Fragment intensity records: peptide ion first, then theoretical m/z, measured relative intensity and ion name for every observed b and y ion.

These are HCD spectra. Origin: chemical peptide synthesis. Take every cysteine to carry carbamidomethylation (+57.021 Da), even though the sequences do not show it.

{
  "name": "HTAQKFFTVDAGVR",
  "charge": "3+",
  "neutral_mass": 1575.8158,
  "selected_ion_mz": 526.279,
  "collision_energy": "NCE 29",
  "x": [175.119,239.114,310.151,331.209,357.190,402.246,430.724,432.732,438.210,506.267,517.273,566.305,570.314,588.296,616.341,669.862,713.373,717.389,720.386,864.457,1011.526],
  "intensity": [18.0,34.0,2.0,7.0,31.0,61.0,18.0,3.0,20.0,3.0,90.0,26.0,11.0,10.0,68.0,14.0,4.0,100.0,31.0,73.0,27.0],
  "label": ["y1","b2","b3","y3","b6++","y4","b7++","y8++","b4","y9++","y5","b5","y10++","b10++","y6","y12++","b6","y7","y13++","y8","y9"]
}

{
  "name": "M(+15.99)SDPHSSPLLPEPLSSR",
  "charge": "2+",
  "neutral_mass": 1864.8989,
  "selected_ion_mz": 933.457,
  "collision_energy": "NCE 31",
  "x": [175.119,235.075,262.151,349.183,350.102,447.154,462.267,559.320,584.213,671.245,688.362,710.383,758.277,758.910,785.415,816.423,859.939,898.499,968.414,1011.583,1081.498,1108.636,1195.668,1282.700,1307.594,1419.759,1516.812],
  "intensity": [7.0,8.0,4.0,6.0,8.0,2.0,1.0,47.0,18.0,13.0,4.0,15.0,18.0,78.0,100.0,2.0,2.0,19.0,7.0,7.0,15.0,95.0,46.0,60.0,4.0,7.0,8.0],
  "label": ["y1","b2","y2","y3","b3","b4","y4","y5","b5","b6","y6","y13++","b7","y14++","y7","y15++","y16++","y8","b9","y9","b10","y10","y11","y12","b12","y13","y14"]
}

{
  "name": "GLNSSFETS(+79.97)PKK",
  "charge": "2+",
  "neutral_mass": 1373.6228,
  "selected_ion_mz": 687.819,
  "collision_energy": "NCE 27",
  "x": [147.113,171.113,275.208,285.156,372.188,372.261,459.220,539.259,602.766,640.307,769.349,916.418,1003.450,1090.482,1204.525],
  "intensity": [24.0,73.0,8.0,43.0,27.0,47.0,11.0,17.0,50.0,22.0,33.0,100.0,97.0,89.0,61.0],
  "label": ["y1","b2","y2","b3","b4","y3","b5","y4","y10++","y5","y6","y7","y8","y9","y10"]
}

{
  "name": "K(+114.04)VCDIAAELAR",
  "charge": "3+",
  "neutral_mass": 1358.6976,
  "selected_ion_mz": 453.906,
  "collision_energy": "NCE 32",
  "x": [175.119,246.156,309.139,342.214,359.240,488.283,502.244,559.320,617.271,630.357,730.355,801.392,858.468],
  "intensity": [33.0,29.0,4.0,22.0,48.0,57.0,9.0,100.0,54.0,73.0,26.0,12.0,3.0],
  "label": ["y1","y2","b4++","b2","y3","y4","b3","y5","b4","y6","b5","b6","y8"]
}

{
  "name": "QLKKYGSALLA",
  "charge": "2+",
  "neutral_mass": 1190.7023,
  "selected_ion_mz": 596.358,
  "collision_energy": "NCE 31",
  "x": [203.139,242.150,316.223,370.245,403.232,438.751,495.293,498.340,532.329,551.835,661.403,718.425,805.457,822.472,876.494,950.567,989.578],
  "intensity": [46.0,11.0,4.0,4.0,7.0,16.0,100.0,5.0,5.0,63.0,12.0,8.0,8.0,13.0,18.0,6.0,64.0],
  "label": ["y2","b2","y3","b3","b7++","b8++","b9++","b4","y10++","b10++","b5","b6","b7","y8","b8","y9","b9"]
}

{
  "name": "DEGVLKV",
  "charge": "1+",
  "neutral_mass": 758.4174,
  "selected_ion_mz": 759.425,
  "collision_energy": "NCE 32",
  "x": [245.077,246.181,302.098,359.265,401.167,458.334,514.251,515.355,642.346,644.398],
  "intensity": [23.0,56.0,100.0,36.0,79.0,3.0,15.0,11.0,3.0,9.0],
  "label": ["b2","y2","b3","y3","b4","y4","b5","y5","b6","y6"]
}

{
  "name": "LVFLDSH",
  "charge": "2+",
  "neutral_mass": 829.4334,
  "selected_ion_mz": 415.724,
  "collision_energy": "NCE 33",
  "x": [156.077,213.160,243.109,309.648,358.136,360.228,471.220,618.288,717.357],
  "intensity": [100.0,30.0,80.0,2.0,60.0,2.0,32.0,58.0,8.0],
  "label": ["y1","b2","y2","y5++","y3","b3","y4","y5","y6"]
}

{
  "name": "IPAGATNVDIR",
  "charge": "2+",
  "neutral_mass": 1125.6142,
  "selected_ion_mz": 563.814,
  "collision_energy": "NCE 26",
  "x": [175.119,211.144,282.181,288.203,339.203,403.230,410.240,507.272,616.341,717.389,788.426,839.426,845.448,916.485,1013.537],
  "intensity": [1.0,7.0,3.0,34.0,1.0,1.0,2.0,100.0,2.0,6.0,3.0,18.0,14.0,22.0,6.0],
  "label": ["y1","b2","b3","y2","b4","y3","b5","y10++","y5","y6","y7","b9","y8","y9","y10"]
}

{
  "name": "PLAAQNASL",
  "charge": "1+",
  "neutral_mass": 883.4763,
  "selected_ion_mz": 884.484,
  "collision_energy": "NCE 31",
  "x": [211.144,219.134,282.181,353.218,404.214,481.277,532.273,595.320,603.310,666.357,753.389],
  "intensity": [51.0,9.0,100.0,64.0,6.0,71.0,13.0,31.0,5.0,53.0,13.0],
  "label": ["b2","y2","b3","b4","y4","b5","y5","b6","y6","b7","b8"]
}

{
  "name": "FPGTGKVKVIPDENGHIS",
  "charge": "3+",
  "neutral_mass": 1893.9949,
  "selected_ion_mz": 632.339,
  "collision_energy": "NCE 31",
  "x": [106.050,110.071,219.134,245.128,302.150,344.195,356.193,403.198,408.242,413.214,434.693,457.777,460.219,491.235,514.319,527.257,588.314,604.817,620.358,654.351,656.300,687.382,718.399,746.910,770.412,771.327,797.433,815.477,825.944,838.941,868.380,874.471,914.546,981.464,1027.630,1080.532,1208.627],
  "intensity": [5.0,32.0,17.0,20.0,6.0,2.0,8.0,5.0,6.0,4.0,71.0,19.0,2.0,8.0,52.0,5.0,11.0,3.0,3.0,2.0,10.0,4.0,2.0,4.0,17.0,6.0,4.0,6.0,31.0,22.0,100.0,12.0,9.0,9.0,16.0,4.0,2.0],
  "label": ["y1","imm H","y2","b2","b3","b7++","y3","b4","b8++","y4","y8++","b9++","b5","y9++","b10++","y5","b6","y11++","b12++","y12++","y6","b7","y13++","y14++","b15++","y7","y15++","b8","y16++","b16++","y8","y17++","b9","y9","b10","y10","y11"]
}